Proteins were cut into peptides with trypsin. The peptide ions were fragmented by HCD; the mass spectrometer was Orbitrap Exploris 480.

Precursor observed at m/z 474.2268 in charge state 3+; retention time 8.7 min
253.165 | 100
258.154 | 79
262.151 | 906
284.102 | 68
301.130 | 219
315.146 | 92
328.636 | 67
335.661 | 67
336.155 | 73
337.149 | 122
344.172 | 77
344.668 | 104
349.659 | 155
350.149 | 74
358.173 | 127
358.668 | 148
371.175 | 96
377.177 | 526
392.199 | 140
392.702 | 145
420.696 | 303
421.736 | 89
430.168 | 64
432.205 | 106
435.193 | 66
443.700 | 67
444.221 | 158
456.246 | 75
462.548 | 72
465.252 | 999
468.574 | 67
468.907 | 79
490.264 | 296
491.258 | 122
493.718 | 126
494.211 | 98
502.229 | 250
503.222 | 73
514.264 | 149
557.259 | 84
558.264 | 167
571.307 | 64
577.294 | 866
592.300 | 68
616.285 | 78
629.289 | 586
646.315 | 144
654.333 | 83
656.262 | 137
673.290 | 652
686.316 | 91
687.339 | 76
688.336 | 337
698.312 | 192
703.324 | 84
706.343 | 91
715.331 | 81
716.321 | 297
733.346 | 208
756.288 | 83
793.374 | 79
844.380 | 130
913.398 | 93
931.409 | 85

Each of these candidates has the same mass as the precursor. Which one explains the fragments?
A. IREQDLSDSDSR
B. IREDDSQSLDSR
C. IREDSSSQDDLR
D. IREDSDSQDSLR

B fits best. Matching the b and y ions to the spectrum gives 2 for A, 11 for B, 5 for C and 5 for D.

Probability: 0.99
Ions assigned: b2-17 at 253.165 | y2 at 262.151 | b5^2 at 315.146 | y6-18^2 at 344.172 | y6-17^2 at 344.668 | b6-18^2 at 349.659 | b6-17^2 at 350.149 | b6^2 at 358.668 | y3 at 377.177 | y4 at 490.264 | b4 at 514.264 | y5 at 577.294 | b5 at 629.289 | y6-18 at 687.339 | b6-18 at 698.312 | b6 at 716.321 | b7 at 844.380 | b8-18 at 913.398 | b8 at 931.409